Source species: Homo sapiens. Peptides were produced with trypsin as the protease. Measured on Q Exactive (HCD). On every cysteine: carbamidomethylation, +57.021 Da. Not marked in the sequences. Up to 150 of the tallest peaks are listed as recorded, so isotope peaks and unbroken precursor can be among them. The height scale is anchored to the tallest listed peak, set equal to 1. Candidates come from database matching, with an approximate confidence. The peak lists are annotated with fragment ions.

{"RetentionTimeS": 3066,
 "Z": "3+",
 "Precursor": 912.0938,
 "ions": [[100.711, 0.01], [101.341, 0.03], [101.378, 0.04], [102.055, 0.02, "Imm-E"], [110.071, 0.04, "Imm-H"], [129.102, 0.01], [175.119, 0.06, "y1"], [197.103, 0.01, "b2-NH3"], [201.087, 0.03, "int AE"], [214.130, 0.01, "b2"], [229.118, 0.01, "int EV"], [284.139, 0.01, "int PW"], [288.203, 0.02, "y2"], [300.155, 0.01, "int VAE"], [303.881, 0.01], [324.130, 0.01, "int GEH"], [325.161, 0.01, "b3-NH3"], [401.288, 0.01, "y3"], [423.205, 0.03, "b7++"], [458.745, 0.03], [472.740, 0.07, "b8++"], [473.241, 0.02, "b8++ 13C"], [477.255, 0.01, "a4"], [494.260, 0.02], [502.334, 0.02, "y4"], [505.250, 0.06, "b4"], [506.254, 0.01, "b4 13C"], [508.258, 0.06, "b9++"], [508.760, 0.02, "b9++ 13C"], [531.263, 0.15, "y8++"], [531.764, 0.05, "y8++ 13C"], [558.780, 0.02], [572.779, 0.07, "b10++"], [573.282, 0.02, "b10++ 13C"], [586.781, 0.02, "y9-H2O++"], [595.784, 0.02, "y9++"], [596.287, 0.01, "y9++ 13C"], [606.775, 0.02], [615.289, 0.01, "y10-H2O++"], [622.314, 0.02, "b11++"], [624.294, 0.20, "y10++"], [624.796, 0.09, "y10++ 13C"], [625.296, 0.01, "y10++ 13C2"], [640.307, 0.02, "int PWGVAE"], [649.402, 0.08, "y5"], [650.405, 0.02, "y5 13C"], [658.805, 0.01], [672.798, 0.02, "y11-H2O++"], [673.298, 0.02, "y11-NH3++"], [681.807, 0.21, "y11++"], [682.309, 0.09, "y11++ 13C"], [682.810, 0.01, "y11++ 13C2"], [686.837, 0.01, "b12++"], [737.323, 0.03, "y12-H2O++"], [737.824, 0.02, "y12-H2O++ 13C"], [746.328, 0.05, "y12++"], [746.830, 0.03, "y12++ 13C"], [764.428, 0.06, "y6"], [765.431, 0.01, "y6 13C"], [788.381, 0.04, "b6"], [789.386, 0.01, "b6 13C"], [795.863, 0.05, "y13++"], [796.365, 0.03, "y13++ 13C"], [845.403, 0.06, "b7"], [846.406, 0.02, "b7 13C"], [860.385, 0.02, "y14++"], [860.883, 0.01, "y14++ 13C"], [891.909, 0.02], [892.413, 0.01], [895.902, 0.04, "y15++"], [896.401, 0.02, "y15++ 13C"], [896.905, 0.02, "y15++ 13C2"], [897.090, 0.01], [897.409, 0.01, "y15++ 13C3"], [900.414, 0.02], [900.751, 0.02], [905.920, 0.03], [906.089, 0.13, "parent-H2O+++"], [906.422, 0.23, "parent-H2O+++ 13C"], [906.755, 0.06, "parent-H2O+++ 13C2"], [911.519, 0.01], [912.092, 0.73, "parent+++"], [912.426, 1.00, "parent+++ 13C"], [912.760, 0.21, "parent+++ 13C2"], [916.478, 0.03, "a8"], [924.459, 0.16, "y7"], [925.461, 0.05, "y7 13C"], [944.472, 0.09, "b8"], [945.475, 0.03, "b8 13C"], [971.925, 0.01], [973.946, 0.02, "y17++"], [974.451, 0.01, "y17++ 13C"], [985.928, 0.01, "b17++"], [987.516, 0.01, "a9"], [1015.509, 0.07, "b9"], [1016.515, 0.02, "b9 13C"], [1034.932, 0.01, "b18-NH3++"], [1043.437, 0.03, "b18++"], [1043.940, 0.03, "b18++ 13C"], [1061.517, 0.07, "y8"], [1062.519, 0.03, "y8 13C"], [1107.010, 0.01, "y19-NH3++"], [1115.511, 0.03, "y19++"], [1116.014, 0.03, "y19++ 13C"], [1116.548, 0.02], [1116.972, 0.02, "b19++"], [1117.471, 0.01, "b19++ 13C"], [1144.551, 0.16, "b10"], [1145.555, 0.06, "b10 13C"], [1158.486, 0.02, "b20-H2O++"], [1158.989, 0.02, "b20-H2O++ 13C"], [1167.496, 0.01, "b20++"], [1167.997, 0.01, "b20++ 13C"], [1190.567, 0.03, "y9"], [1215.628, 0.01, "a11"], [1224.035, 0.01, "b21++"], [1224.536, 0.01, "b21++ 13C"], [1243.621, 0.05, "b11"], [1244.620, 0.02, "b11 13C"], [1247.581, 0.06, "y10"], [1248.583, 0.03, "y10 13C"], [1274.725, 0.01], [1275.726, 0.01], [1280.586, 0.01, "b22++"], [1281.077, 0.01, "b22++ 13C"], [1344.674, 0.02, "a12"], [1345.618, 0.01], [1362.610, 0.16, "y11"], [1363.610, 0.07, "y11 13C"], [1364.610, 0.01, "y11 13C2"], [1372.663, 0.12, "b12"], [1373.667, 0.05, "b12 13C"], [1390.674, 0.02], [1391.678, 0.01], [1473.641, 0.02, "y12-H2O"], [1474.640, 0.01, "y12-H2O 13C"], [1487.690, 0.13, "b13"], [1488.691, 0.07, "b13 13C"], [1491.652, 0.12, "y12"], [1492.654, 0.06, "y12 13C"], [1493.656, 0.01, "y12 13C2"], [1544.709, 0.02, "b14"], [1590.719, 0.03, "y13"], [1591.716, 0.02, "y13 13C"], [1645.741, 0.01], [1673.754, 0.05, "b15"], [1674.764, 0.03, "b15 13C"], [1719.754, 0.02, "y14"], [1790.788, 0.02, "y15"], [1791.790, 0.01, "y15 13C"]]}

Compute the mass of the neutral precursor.
By the relation M = (m/z − 1.00728) × 3, M is 2733.260 Da.

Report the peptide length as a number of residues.
A total of 23 residues.

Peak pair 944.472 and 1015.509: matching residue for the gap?
Gap 71.037: alanine (A), residue mass 71.037.

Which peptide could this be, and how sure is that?
#1 GRQYPWGVAEVEN[+0.9840]GEHCDFTILR 99%

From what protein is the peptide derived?
Septin-7 (SEPTIN7, Q16181), residues 264 to 286.

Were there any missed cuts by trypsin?
Yes: after R2 (1 in all).

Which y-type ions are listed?
y1, y2, y3, y4, y5, y6, y7, y8, y9, y10, y11, y12, y13, y14, y15, y17 and y19.

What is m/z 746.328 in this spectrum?
The signal at m/z 746.328 corresponds to y12++, namely the last 12 residues (ENGEHCDFTILR), charge 2+.